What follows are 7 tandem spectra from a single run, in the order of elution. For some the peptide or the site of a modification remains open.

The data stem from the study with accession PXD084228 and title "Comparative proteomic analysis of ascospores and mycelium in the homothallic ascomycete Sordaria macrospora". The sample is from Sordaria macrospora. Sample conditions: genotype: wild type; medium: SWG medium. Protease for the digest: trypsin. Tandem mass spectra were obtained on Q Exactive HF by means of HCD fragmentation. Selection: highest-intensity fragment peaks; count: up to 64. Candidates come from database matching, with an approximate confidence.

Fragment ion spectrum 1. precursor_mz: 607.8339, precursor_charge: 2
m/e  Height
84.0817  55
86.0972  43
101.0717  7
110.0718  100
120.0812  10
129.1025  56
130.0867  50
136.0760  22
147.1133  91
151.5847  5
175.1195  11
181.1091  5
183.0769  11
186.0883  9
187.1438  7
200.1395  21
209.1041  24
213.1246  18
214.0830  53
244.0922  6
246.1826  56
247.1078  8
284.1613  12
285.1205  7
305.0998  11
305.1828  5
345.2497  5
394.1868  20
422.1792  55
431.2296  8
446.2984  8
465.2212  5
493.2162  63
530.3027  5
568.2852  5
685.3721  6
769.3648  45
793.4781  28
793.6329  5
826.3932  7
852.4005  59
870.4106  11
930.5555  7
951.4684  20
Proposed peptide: [+27.9949]-NAAHALYTVVK
Certainty: probable
Assigned peaks: 110.0718 imm H | 147.1133 y1 | 493.2162 b5 | 852.4005 b8-H2O | 246.1826 y2 | 129.1025 y1-H2O | 84.0817 imm K-NH3 | 422.1792 b4 | 214.0830 b2 | 130.0867 y1-NH3 | 769.3648 b7 | 86.0972 imm L/I | 793.4781 y7 | 209.1041 int. AH | 136.0760 imm Y | 394.1868 a4 | 951.4684 b9-H2O | 870.4106 b8 | 186.0883 a2 | 446.2984 y4 | 247.1078 b5++ | 285.1205 b3 | 345.2497 y3 | 305.1828 y5++ | 465.2212 a5 | 181.1091 int. AH-CO

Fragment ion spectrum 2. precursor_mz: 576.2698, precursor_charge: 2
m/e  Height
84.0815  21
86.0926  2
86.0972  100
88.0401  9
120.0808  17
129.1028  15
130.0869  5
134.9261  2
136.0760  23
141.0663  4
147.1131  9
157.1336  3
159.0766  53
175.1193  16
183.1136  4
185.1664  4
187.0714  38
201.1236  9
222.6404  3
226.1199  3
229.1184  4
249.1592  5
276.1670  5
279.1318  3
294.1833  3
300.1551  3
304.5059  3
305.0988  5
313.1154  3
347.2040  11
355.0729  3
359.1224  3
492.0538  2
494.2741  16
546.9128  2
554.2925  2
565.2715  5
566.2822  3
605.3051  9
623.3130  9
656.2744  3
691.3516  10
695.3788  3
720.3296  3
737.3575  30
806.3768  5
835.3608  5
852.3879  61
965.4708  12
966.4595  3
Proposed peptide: DALDNT[+27.9949]FATR
Certainty: probable
Assigned peaks: 86.0972 imm L/I | 852.3879 y7 | 159.0766 a2 | 187.0714 b2 | 737.3575 y6 | 120.0808 imm F | 494.2741 y4 | 175.1193 y1 | 965.4708 y8 | 347.2040 y3 | 88.0401 a1 | 201.1236 int. LD-CO | 605.3051 y5-H2O | 623.3130 y5 | 276.1670 y2 | 835.3608 y7-NH3 | 229.1184 int. LD | 359.1224 int. DNT[+27.9949] | 720.3296 y6-NH3 | 300.1551 b3

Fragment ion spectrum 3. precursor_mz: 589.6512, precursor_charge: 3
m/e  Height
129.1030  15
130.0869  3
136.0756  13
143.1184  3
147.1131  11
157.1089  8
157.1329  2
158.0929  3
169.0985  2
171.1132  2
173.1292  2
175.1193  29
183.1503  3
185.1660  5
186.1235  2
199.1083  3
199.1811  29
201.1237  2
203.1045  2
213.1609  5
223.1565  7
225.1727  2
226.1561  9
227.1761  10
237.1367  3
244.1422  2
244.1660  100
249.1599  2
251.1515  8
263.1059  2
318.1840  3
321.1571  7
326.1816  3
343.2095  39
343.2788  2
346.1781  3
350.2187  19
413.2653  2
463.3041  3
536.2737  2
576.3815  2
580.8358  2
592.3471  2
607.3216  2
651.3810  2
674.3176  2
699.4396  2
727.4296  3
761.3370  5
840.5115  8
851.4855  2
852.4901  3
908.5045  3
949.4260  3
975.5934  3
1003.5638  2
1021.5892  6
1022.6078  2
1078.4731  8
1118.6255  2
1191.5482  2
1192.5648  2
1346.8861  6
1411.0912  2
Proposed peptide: LILVHIESTSS[+27.9949]TDPAR
Certainty: favoured
Also possible: LILVHIESTSST[+27.9949]DPAR - outside chance; LILVHIESTS[+27.9949]STDPAR - outside chance
These differ only in where the modification sits.
Assigned peaks (best match): 343.2095 y3 | 175.1193 y1 | 199.1811 a2 | 350.2187 int. LVH | 227.1761 b2 | 1078.4731 y10 | 157.1089 y1-H2O | 761.3370 y7 | 326.1816 y3-NH3 | 949.4260 y9 | 158.0929 y1-NH3 | 463.3041 int. ILVH | 1191.5482 y11 | 674.3176 y6 | 576.3815 b5

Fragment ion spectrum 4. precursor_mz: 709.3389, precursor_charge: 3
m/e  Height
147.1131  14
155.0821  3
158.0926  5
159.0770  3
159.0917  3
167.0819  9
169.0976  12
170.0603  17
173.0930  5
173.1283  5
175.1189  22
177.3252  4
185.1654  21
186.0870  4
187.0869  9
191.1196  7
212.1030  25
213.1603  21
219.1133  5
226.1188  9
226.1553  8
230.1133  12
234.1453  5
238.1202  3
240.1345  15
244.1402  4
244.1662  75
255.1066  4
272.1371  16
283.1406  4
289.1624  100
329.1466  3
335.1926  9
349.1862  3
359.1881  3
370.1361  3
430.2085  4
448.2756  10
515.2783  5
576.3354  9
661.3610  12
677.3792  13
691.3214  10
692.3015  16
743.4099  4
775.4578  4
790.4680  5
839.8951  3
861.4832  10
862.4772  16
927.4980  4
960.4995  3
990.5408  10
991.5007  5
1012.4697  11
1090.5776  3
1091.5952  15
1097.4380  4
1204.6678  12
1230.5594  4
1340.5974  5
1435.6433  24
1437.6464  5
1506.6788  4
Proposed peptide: GTAFAPAAVGSGSATVEDGVDPK + a sodium ion in place of a proton (+21.982 Da) (site open)
Certainty: uncertain
Assigned peaks: 244.1662 y2 | 212.1030 b3-H2O | 240.1345 int. APA | 147.1131 y1 | 230.1133 b3 | 226.1553 y2-H2O | 515.2783 y5 | 1340.5974 y14 | 430.2085 b5-H2O | 159.0770 b2 | 359.1881 y3 | 839.8951 y18++

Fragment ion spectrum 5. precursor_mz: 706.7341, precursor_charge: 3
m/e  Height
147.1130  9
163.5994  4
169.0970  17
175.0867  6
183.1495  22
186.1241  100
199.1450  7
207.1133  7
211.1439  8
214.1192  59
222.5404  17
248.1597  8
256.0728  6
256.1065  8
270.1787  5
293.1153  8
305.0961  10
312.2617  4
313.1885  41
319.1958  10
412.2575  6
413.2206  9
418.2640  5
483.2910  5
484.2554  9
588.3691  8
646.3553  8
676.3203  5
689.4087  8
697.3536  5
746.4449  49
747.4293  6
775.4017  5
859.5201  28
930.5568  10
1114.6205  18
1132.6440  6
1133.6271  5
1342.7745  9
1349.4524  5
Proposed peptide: no peptide assigned

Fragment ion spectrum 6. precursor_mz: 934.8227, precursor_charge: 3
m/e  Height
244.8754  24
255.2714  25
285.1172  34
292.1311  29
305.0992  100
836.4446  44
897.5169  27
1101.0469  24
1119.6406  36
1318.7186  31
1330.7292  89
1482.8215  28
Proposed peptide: GYAYVEFTEPNLVAQALVLNESVFK as its M+1 isotope
Certainty: uncertain
Assigned peaks: 836.4446 y7 | 1119.6406 y10 | 1318.7186 y12 | 292.1311 b3

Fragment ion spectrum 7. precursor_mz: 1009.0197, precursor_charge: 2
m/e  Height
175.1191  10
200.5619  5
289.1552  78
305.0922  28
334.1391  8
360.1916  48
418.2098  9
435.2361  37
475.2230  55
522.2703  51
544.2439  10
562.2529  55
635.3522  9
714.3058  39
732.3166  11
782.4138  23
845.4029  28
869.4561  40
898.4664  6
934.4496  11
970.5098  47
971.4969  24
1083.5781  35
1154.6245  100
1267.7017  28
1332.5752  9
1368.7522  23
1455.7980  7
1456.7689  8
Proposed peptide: [+27.9949]-LFADSSTIALTSFISPYR
Certainty: probable
Assigned peaks: 1154.6245 y10 | 289.1552 b2 | 475.2230 b4 | 562.2529 b5 | 522.2703 y4 | 360.1916 b3 | 970.5098 y8 | 869.4561 y7 | 435.2361 y3 | 1083.5781 y9 | 845.4029 b8-H2O | 1267.7017 y11 | 782.4138 y6 | 1368.7522 y12 | 732.3166 b7-H2O | 934.4496 b9 | 544.2439 b5-H2O | 175.1191 y1 | 635.3522 y5 | 418.2098 y3-NH3 | 334.1391 int. FAD | 1455.7980 y13